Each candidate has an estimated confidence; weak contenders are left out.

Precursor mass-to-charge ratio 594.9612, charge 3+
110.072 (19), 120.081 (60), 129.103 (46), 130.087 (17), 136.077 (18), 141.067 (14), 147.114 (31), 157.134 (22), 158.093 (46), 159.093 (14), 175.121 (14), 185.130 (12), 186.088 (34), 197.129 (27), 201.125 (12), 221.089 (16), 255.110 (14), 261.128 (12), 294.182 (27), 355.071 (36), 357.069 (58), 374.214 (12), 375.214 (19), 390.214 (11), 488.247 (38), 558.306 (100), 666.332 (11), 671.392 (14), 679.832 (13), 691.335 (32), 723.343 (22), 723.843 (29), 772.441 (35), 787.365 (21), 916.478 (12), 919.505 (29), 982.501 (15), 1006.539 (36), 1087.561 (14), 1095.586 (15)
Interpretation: (pyro)-QLISGM(ox)THHLGWEFK (0.99)
PTMs: cyclisation to pyroglutamate on the N-terminus and oxidation on M6
Chemical formula: C82H119N21O22S
Calculated mass: 1781.8559 Da
Backbone bonds with an ion: 7 of 14
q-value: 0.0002
Protein: Aminopeptidase 2, mitochondrial (APE2, P32454)
Residues: 717-731
Order taken from the database: Q1-I3, G5-H8, G11-E13
Peak labels: [(120.081, "immonium F"), (129.103, "y1-H2O"), (147.114, "y1"), (723.843, "y12^2+ isotope"), (197.129, "a2"), (294.182, "y2"), (723.343, "y12^2+"), (110.072, "immonium H"), (130.087, "y1-NH3"), (159.093, "immonium W"), (679.832, "y11^2+"), (916.478, "y7"), (666.332, "y5"), (390.214, "y6^2+")]

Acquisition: Species sampled: Saccharomyces cerevisiae. Sample details: material: mitochondria; genotype: fmp40 deletion; method: Orbitrap Exploris 480, DDA positive mode. Proteolysis: trypsin. Peptide fragmentation: HCD.